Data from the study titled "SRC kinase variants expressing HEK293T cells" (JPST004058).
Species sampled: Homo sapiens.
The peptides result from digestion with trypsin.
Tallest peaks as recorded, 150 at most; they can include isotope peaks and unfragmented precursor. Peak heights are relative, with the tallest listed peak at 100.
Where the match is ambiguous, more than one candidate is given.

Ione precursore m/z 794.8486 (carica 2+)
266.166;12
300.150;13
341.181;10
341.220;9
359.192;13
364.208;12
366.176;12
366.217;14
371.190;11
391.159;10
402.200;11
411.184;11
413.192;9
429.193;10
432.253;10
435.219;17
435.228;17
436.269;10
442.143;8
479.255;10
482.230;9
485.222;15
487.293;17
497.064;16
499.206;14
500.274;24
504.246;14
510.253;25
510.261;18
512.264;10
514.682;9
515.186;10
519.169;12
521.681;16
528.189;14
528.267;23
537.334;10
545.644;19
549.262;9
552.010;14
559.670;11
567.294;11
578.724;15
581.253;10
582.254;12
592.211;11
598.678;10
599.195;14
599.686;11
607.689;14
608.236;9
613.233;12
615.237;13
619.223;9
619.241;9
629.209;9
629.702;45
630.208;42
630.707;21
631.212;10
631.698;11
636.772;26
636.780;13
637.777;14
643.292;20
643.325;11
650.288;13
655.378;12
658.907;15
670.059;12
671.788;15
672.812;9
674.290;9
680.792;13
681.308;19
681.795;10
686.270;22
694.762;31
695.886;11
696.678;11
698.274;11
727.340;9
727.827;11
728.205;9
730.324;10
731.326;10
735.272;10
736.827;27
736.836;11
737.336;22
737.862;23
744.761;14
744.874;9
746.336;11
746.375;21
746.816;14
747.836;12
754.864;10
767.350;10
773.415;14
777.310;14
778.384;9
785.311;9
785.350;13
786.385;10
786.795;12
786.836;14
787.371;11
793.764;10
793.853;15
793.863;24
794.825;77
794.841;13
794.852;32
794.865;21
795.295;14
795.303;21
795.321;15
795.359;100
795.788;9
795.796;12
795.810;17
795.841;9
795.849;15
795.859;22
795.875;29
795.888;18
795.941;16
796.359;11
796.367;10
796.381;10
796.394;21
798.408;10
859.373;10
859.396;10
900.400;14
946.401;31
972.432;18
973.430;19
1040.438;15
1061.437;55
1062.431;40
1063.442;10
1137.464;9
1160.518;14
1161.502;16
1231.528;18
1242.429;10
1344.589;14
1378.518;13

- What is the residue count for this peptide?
  13 residues.

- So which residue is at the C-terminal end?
  The residue is arginine (R).

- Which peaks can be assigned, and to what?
  y(4) at 487.293, y(7) +SEY[Phospho] at 946.401, y(8) +D at 1061.437, y(9) +V at 1160.518, y(10) +A at 1231.528, y(11)++ +E at 680.792, b(4) at 429.193, b(5) +V at 528.267, b(6) +D at 643.292, b(7) +S at 730.324, b(8) +E at 859.373, y(11)-H2O++ at 671.788, b(4)-H2O at 411.184, b(5)-H2O at 510.253, a(5) at 500.274, parent++ at 794.852

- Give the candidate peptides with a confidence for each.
  EVEAVDSEY[Phospho]QLAR, very strong, 99%

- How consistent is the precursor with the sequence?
  The theoretical m/z is 794.8482, which gives an error of +0.5 ppm.